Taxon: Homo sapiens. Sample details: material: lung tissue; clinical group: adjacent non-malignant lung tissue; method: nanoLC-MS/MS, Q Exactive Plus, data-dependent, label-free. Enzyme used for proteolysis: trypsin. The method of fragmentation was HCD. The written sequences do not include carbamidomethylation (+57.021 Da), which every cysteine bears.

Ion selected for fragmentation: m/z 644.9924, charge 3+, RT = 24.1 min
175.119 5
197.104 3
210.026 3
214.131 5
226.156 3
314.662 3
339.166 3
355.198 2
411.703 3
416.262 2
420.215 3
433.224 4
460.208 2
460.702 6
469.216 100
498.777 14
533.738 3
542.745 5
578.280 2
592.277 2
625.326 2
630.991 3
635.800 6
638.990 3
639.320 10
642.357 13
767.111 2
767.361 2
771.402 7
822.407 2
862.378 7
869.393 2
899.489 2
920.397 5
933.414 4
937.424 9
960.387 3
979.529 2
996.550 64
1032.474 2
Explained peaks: 175.119 -> y1 +R, 416.262 -> y3 +QL, 642.357 -> y5 +PE, 771.402 -> y6 +E, 899.489 -> y7 +K, 996.550 -> y8 +P, 498.777 -> y8++, 314.662 -> b5++, 411.703 -> b7++ +GH, 937.424 -> b8 +D, 469.216 -> b8++, 625.326 -> y5-NH3, 979.529 -> y8-NH3, 920.397 -> b8-NH3, 460.208 -> b8-H2O++, 460.702 -> b8-NH3++, 638.990 -> prec-H2O+++, 639.320 -> prec-NH3+++, 214.131 -> int(RG), 226.156 -> int(PK), 355.198 -> int(PKE)
Interpretation: RRGEEGHDPKEPEQLR [0.99]
Chemical formula: C79H129N29O28
Theoretical neutral mass: 1931.9562 Da
Explained intensity: 81%
Organism: Homo sapiens
Measured neutral mass: 1931.955 Da
Order taken from the database: R1-E5, G6-H7, P12-E13, Q14-L15